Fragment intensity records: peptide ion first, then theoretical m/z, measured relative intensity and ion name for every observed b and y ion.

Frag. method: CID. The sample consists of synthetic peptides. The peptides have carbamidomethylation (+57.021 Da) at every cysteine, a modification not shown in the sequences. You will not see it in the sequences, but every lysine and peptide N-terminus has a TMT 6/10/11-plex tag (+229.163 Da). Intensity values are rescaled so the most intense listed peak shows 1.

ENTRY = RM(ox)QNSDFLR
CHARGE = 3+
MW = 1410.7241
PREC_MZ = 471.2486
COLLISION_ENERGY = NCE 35
175.119=0.25 y(1),
435.271=1.00 y(3),
489.237=0.75 b(6)++,
562.771=0.25 b(7)++,
619.313=0.75 b(8)++
//

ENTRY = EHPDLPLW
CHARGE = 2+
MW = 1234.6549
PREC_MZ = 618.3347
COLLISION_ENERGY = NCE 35
205.097=0.02 y(1),
318.181=0.04 y(2),
354.679=0.09 b(4)++,
359.213=0.02 b(1),
411.221=0.29 b(5)++,
415.234=0.43 y(3),
459.748=0.81 b(6)++,
496.272=0.25 b(2),
516.290=0.95 b(7)++,
528.318=0.09 y(4),
708.351=0.19 b(4),
740.398=0.13 y(6),
821.435=1.00 b(5),
1031.572=0.04 b(7)
//

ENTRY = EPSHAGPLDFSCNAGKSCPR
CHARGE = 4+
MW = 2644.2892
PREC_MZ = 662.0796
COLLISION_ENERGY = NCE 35
272.172=0.02 y(2),
311.843=0.02 y(6)+++,
340.682=0.30 b(4)++,
359.213=0.15 b(1),
376.200=0.28 b(5)++,
404.711=0.34 b(6)++,
432.202=0.02 y(3),
438.750=0.01 y(5)++,
453.238=0.03 b(7)++,
456.266=0.05 b(2),
467.261=0.06 y(6)++,
502.779=0.03 y(7)++,
504.913=0.02 y(11)+++,
509.780=0.08 b(8)++,
519.234=0.03 y(4),
543.298=0.34 b(3),
559.801=0.10 y(8)++,
567.293=0.32 b(9)++,
613.301=0.42 y(14)+++,
632.308=0.08 y(15)+++,
639.816=0.20 y(9)++,
640.827=0.30 b(10)++,
655.987=0.01 y(16)+++,
680.357=0.23 b(4),
683.332=0.27 y(10)++,
684.343=0.11 b(11)++,
701.674=0.07 y(17)+++,
709.695=0.03 b(16)+++,
738.705=0.02 b(17)+++,
751.394=0.12 b(5),
756.866=0.73 y(11)++,
763.035=0.06 y(19)+++,
764.359=0.04 b(12)++,
792.049=0.04 b(18)+++,
808.415=0.16 b(6),
814.380=0.68 y(12)++,
821.380=0.03 b(13)++,
824.400=0.04 b(19)+++,
856.899=0.01 b(14)++,
870.922=0.22 y(13)++,
876.492=0.03 y(5),
905.468=0.03 b(7),
919.448=0.73 y(14)++,
947.959=1.00 y(15)++,
983.477=0.48 y(16)++
//